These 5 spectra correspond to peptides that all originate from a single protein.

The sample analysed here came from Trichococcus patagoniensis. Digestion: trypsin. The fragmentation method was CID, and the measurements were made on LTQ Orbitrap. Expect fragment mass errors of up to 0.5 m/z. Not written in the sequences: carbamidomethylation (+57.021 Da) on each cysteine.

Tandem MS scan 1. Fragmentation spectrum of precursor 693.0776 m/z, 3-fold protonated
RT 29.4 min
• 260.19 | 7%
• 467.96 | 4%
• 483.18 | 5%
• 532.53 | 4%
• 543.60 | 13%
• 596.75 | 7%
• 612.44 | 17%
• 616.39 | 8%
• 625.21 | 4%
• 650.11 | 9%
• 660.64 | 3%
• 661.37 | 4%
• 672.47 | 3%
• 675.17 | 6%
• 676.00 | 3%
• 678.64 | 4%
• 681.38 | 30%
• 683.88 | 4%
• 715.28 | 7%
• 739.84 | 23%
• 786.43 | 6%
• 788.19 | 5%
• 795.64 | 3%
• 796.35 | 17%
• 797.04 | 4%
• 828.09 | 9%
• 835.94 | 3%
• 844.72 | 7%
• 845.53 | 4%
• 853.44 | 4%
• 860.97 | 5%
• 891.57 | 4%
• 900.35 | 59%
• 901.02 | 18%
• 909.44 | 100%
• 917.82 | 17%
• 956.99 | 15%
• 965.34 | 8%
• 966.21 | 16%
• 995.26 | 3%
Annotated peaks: [(260.19, "y(2)"), (715.28, "y(6)"), (828.09, "y(7)"), (965.34, "y(8)"), (483.18, "y(8)^2"), (596.75, "y(10)^2"), (739.84, "y(13)^2"), (796.35, "y(14)^2"), (860.97, "y(15)^2"), (917.82, "y(16)^2"), (612.44, "y(16)^3"), (650.11, "y(17)^3"), (625.21, "b(11)^2"), (909.44, "b(16)^2"), (467.96, "b(4)-18"), (900.35, "b(16)-18^2"), (956.99, "b(17)-18^2"), (966.21, "b(17)^2 or y(17)-17^2")]
Sequence: ELNELTGKKVHINIVEIK, 99%

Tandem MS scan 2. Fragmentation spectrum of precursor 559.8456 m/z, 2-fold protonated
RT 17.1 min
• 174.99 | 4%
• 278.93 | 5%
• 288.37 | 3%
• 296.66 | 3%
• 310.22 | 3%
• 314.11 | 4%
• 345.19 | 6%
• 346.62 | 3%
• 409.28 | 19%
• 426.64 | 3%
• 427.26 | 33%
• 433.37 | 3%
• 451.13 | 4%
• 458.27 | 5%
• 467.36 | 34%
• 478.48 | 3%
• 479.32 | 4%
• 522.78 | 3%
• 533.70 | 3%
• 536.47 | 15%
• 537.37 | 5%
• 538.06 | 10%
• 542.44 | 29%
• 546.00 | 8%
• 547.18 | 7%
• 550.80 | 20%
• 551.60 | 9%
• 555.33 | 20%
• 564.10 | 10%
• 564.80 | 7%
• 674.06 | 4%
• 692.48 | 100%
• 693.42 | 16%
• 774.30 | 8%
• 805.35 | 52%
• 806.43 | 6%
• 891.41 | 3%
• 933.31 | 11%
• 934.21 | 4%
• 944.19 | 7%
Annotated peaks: [(174.99, "y(1)"), (288.37, "y(2)"), (345.19, "y(3)"), (458.27, "y(4)"), (555.33, "y(5)"), (692.48, "y(6)"), (346.62, "y(6)^2"), (805.35, "y(7)"), (933.31, "y(8)"), (467.36, "y(8)^2"), (314.11, "b(3)"), (427.26, "b(4)"), (564.10, "b(5)"), (774.30, "b(7)"), (409.28, "b(4)-18"), (550.80, "parent-18^2"), (693.42, "y(6) iso1"), (806.43, "y(7) iso1"), (934.21, "y(8) iso1")]
Sequence: GQKIHPLGLR, 99%

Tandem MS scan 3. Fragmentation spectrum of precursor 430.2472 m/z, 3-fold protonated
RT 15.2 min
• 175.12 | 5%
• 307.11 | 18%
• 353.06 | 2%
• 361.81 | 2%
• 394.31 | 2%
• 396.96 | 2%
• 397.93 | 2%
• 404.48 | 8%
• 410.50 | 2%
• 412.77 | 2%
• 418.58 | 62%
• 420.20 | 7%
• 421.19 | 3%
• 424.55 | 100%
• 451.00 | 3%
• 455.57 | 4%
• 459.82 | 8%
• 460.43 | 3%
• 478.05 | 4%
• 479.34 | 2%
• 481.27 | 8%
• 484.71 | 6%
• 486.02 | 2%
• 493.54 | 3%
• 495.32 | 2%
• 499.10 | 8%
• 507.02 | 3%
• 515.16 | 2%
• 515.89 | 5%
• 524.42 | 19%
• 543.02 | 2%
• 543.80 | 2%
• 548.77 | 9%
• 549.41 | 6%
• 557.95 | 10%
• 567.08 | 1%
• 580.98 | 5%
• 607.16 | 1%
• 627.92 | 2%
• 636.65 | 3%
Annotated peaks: [(175.12, "y(1)"), (549.41, "y(4)"), (459.82, "y(7)^2"), (307.11, "y(7)^3"), (524.42, "y(8)^2"), (580.98, "y(9)^2"), (557.95, "b(9)^2"), (548.77, "b(9)-18^2"), (424.55, "parent-18^3")]
Sequence: QLENRVAFRR, 99%

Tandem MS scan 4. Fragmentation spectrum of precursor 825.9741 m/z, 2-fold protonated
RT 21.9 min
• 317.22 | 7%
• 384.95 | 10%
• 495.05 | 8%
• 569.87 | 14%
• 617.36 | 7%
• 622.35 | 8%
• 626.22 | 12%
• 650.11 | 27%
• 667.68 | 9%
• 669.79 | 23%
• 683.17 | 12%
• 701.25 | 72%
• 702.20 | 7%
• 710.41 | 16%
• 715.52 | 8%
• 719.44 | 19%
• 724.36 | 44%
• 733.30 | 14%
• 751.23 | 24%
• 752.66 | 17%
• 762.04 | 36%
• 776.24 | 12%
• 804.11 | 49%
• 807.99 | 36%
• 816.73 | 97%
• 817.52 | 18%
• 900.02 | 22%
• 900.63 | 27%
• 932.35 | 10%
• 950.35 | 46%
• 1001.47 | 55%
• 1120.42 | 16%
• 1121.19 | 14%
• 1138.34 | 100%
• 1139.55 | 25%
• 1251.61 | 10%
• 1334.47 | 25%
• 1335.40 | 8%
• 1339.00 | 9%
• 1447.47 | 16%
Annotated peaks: [(317.22, "y(3)"), (701.25, "y(7)"), (1001.47, "y(10)"), (1138.34, "y(11)"), (569.87, "y(11)^2"), (1251.61, "y(12)"), (626.22, "y(12)^2"), (669.79, "y(13)^2"), (719.44, "y(14)^2"), (776.24, "y(15)^2"), (650.11, "b(6)"), (751.23, "b(7)"), (950.35, "b(9)"), (1334.47, "b(13)"), (667.68, "b(13)^2"), (1447.47, "b(14)"), (724.36, "b(14)^2"), (752.66, "b(15)^2"), (683.17, "y(7)-18"), (1120.42, "y(11)-18"), (617.36, "y(12)-18^2"), (710.41, "y(14)-18^2"), (495.05, "b(5)-18"), (733.30, "b(7)-18"), (932.35, "b(9)-18"), (622.35, "a(6)"), (816.73, "parent-18^2"), (702.20, "y(7) iso1"), (1335.40, "b(13) iso1")]
Sequence: VNVSIHTAKPGMVIGK, 99%

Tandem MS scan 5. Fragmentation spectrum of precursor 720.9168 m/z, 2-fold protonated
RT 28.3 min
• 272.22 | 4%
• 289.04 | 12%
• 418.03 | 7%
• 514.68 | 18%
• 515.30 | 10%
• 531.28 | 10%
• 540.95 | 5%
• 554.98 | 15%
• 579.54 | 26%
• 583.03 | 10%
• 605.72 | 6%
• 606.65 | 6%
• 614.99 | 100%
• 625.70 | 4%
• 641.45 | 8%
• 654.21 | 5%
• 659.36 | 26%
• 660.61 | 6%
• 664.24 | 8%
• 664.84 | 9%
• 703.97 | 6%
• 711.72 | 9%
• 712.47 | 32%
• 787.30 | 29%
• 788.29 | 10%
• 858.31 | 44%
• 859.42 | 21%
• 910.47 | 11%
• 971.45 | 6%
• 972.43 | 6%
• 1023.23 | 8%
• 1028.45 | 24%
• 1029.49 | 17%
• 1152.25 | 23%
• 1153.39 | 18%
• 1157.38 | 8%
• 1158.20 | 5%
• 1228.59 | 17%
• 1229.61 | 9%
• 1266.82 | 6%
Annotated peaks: [(289.04, "y(2)"), (418.03, "y(3)"), (531.28, "y(4)"), (659.36, "y(5)"), (787.30, "y(6)"), (858.31, "y(7)"), (971.45, "y(8)"), (1028.45, "y(9)"), (514.68, "y(9)^2"), (1157.38, "y(10)"), (579.54, "y(10)^2"), (1228.59, "y(11)"), (614.99, "y(11)^2"), (664.24, "y(12)^2"), (583.03, "b(6)"), (654.21, "b(7)"), (910.47, "b(9)"), (1266.82, "b(12)"), (605.72, "y(11)-18^2"), (711.72, "parent-18^2"), (788.29, "y(6) iso1"), (859.42, "y(7) iso1"), (1029.49, "y(9) iso1"), (1158.20, "y(10) iso1"), (1229.61, "y(11) iso1")]
Sequence: LVAEGIAKQLENR, 99%

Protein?
Small ribosomal subunit protein uS3 (rpsC, A0A2T5IP89).

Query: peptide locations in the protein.
GQKIHPLGLR (2-11), VNVSIHTAKPGMVIGK (63-78), ELNELTGKKVHINIVEIK (89-106), LVAEGIAKQLENR (114-126), QLENRVAFRR (122-131).

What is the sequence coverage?
The peptides cover 62 of the 218 residues, i.e. 28%.